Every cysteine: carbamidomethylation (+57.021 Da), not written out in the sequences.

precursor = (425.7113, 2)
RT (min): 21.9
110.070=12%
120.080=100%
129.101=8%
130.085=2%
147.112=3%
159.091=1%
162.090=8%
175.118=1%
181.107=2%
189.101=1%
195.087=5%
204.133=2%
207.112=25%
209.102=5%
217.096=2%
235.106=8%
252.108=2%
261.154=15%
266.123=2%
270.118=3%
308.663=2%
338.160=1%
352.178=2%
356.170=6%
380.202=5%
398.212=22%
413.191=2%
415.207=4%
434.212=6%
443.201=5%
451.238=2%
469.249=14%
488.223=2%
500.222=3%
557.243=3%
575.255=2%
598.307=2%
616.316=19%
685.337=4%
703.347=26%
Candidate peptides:
  FSFAHGGK | 99%
Modified residues: none | Molecular formula: C40H55N11O10 | Theoretical neutral mass: 849.4133 Da | Backbone bonds with an ion: 7 of 7 | Protein: DUF763 domain-containing protein (Fjoh_3205, A5FEZ8) | Residues: 302-309 | Taxon: Flavobacterium johnsoniae | Residues whose order the peaks leave open: none
Peak assignments: 147.112: y(1), 204.133: y(2), 261.154: y(3), 398.212: y(4), 469.249: y(5), 616.316: y(6), 308.663: y(6)(2+), 703.347: y(7), 352.178: y(7)(2+), 235.106: b(2), 129.101: y(1)-H2O, 130.085: y(1)-NH3, 380.202: y(4)-H2O, 685.337: y(7)-H2O, 217.096: b(2)-H2O, 207.112: a(2), 181.107: int AH-CO, 195.087: int HG, 209.102: int AH, 252.108: int HGG, 266.123: int AHG, 356.170: int FAH, 413.191: int FAHG, 443.201: int SFAH, 110.070: immonium H, 120.080: immonium F

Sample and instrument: Sampled organism(s): Flavobacterium johnsoniae UW101. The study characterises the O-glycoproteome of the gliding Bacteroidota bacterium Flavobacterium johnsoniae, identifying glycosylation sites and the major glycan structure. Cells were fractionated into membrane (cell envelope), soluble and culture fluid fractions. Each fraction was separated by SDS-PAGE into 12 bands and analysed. Sample details: strain: UW101; material: soluble fraction; extract: SDS-PAGE gel bands, trypsin digest. Cleavage enzyme: trypsin. Acquired on Orbitrap Fusion Lumos.